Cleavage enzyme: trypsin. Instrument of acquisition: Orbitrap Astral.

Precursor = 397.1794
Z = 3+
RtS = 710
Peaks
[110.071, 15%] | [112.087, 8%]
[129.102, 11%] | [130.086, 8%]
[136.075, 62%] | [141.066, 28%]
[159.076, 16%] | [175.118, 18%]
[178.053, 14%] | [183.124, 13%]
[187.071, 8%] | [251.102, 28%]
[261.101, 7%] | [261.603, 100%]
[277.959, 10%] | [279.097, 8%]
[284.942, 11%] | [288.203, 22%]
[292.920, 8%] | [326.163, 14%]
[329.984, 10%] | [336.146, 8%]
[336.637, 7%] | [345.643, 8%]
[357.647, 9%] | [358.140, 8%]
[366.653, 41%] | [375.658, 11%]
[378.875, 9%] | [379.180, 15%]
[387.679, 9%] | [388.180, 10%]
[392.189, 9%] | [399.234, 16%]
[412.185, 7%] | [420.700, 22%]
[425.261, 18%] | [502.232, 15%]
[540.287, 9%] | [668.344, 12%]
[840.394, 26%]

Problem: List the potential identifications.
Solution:
1. ADYGDQDHLR - 99%

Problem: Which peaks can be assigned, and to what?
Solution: 136.08 is immonium Y | 840.39 is y(7) | 420.70 is y(7)^2 | 288.20 is y(2) | 175.12 is y(1) | 425.26 is y(3) | 159.08 is a(2) | 110.07 is immonium H | 502.23 is y(8)^2 | 326.16 is y(5)-17^2 | 668.34 is y(5) | 392.19 is y(6)^2 | 540.29 is y(4) | 187.07 is b(2) | 112.09 is immonium R-17 | 412.19 is y(7)-17^2